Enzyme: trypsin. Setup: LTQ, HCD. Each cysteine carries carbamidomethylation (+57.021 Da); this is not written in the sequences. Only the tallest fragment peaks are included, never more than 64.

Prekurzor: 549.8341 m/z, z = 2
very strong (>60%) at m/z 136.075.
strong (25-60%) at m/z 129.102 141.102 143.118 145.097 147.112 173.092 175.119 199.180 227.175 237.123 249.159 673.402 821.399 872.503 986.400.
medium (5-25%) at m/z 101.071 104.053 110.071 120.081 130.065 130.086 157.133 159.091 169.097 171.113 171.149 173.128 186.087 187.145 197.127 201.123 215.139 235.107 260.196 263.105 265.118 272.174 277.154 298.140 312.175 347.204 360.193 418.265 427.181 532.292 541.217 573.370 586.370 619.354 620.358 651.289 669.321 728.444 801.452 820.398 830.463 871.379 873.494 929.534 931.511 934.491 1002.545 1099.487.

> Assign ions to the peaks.
175.119 (y1+) | 586.370 (y5+) | 673.402 (y6+) | 801.452 (y7+) | 872.503 (y8+) | 227.175 (b2+) | 199.180 (a2+) | 101.071 (imm Q)

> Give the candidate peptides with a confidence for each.
ILAQSALNLR [high, 99%]

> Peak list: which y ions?
y1, y5, y6, y7 and y8.

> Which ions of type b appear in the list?
b2.

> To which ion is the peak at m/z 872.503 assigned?
m/z 872.503 is due to y8+, that is, the last 8 residues (AQSALNLR), charge 1+.